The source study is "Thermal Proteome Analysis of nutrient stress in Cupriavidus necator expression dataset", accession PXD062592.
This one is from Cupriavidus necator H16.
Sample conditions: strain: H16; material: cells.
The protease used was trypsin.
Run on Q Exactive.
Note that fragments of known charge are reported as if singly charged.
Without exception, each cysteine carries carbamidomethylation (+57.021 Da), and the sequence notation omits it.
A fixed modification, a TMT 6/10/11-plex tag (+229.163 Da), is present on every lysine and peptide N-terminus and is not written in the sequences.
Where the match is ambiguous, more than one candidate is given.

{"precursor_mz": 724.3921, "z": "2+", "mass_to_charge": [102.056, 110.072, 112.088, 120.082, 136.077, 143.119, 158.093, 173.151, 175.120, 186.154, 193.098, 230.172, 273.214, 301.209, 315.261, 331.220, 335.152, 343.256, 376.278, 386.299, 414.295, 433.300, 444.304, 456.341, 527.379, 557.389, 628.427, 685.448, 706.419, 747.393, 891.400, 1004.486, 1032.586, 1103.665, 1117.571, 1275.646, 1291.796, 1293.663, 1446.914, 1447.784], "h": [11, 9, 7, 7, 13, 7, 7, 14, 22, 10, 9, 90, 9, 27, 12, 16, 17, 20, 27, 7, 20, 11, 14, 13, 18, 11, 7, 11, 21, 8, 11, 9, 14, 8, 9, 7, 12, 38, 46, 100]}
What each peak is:
  175.12 y1
  335.15 y2
  891.40 y8
  1004.49 y9
  1117.57 y10
  331.22 b1
  444.30 b2
  557.39 b3
  628.43 b4
  685.45 b5
  158.09 y1-NH3
  1447.78 prec
  102.06 E immonium
  112.09 R-NH3 immonium
  230.17 intact tag
Suggested sequence: TLLAGLGEECR
P(correct): 0.99
Molecular formula: C58[13C]4H107N16[15N]O20S; Share of listed intensity explained: 47%; Cleavages seen: 7 of 10; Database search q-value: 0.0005; Neutral mass: 1446.770 Da; Stretches of unproven order: L6-E9